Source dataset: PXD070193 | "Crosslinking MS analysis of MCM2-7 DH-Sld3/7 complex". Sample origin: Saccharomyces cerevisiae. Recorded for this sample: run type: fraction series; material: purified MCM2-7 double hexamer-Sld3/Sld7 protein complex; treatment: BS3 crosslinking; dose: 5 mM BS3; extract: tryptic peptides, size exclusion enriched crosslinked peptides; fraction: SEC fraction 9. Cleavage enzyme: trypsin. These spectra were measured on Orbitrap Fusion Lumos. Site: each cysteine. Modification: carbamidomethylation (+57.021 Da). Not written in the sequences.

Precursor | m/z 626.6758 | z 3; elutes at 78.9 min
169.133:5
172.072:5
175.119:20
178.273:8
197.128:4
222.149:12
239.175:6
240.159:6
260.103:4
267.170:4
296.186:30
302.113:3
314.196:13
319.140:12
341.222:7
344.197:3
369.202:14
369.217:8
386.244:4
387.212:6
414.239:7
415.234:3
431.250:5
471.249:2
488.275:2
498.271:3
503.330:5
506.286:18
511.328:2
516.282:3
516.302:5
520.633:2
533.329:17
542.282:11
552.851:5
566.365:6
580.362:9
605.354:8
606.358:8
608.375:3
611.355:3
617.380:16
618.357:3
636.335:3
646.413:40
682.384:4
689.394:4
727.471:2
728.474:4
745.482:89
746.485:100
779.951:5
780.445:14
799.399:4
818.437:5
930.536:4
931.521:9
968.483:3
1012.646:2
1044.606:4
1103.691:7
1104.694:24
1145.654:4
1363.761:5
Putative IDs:
* NGFPVFATIIEAN(deam)SIKR - 90%
PTMs: deamidation on N13
Elemental formula: C86H136N22O25
Monoisotopic mass: 1877.0047 Da
Error: +0.5 ppm
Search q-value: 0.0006
Organism: Saccharomyces cerevisiae
Annotated peaks: 175.119 y1, 780.445 y14 2+, 319.140 b3, 931.521 y8, 818.437 y7, 172.072 b2, 503.330 y4, 1363.761 y12, 682.384 y12 2+, 1145.654 y10, 689.394 y6, 1044.606 y9, 618.357 y5, 302.113 b3-NH3, 520.633 y14 3+